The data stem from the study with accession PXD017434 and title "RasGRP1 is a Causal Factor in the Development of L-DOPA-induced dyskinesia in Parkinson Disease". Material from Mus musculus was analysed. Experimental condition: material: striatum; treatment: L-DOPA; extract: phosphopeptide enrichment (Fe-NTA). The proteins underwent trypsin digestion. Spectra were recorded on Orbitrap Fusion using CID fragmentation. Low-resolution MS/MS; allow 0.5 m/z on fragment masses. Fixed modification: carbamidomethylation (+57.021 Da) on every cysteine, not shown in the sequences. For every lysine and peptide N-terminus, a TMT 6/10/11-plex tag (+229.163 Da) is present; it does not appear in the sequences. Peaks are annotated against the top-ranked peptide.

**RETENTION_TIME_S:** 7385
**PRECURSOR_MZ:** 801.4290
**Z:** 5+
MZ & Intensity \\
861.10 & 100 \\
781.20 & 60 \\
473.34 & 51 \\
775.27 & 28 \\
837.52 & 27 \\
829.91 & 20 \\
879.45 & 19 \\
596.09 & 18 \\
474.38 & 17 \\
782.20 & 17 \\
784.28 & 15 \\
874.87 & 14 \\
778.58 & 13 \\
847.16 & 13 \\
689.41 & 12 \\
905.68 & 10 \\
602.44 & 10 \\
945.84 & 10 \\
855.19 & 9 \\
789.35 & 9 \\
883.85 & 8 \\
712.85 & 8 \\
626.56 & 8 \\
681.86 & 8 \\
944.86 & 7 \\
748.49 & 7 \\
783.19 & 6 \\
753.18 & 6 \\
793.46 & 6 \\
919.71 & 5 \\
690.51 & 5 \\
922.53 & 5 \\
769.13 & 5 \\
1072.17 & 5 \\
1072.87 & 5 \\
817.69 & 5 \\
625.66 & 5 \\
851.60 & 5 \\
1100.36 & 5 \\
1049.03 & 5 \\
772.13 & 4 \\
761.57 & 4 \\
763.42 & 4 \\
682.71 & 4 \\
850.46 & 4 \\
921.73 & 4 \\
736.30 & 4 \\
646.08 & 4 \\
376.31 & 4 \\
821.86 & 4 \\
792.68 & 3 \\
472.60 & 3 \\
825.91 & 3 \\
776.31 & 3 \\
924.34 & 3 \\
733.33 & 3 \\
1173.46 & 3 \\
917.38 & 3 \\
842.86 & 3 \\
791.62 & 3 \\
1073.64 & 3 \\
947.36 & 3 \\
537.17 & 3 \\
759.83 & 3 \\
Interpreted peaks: y1 = 376.31, y2 = 473.34, y3 = 602.44, y4 = 689.41, y16-H3PO4^2+ = 883.85, y2 M+1 = 474.38, y4 M+1 = 690.51
Candidates:
1. ADPVLLNNHSNLKPAPTVPAAPSS[+79.9663]PDATSEPK	likely
2. ADPVLLNNHSNLKPAPTVPAAPS[+79.9663]SPDATSEPK	unlikely
The peaks do not settle the modification site.
Protein match: Cell cycle exit and neuronal differentiation protein 1 (Cend1, Q9JKC6); Position in protein: 67-98; Organism: Mus musculus; Observed mass: 4002.109 Da